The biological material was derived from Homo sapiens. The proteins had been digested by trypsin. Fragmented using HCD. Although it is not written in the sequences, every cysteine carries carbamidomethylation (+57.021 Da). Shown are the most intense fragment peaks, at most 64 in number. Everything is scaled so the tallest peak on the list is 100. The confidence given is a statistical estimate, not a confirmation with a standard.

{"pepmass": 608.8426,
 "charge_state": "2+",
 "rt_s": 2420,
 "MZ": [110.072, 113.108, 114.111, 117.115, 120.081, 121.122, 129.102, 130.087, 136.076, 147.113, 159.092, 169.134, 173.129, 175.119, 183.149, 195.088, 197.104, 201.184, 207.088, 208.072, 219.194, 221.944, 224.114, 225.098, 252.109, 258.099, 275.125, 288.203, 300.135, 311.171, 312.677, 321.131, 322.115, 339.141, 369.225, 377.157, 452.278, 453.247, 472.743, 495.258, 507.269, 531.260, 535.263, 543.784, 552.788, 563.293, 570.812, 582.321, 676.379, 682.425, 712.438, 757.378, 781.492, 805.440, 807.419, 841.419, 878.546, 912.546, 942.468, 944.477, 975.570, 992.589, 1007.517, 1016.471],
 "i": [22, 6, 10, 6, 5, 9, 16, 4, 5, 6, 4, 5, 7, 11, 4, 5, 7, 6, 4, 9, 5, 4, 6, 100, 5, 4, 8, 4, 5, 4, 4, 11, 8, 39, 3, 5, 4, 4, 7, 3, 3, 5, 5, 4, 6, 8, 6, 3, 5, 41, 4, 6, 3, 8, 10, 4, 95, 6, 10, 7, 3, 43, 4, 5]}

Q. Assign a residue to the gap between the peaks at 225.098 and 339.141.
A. The gap is 114.043, which matches asparagine (N), residue mass 114.043.

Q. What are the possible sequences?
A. SHNPVPLSPLR [secure]

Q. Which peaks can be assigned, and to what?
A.
- H immonium, 110.072
- y1, 175.119
- a2, 197.104
- b2-H2O, 207.088
- int HN-CO, 224.114
- b2, 225.098
- int HN, 252.109
- y2, 288.203
- int NPV, 311.171
- b3-H2O, 321.131
- b3-NH3, 322.115
- b3, 339.141
- a5, 507.269
- b5, 535.263
- y6, 682.425
- y7, 781.492
- y8, 878.546
- y9-NH3, 975.570
- y9, 992.589

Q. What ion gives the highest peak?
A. For m/z 225.098, the assignment is b2: the first 2 residues (SH), charge 1+.

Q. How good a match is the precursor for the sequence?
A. The mass error is -1.4 ppm, as the calculated m/z is 608.8435.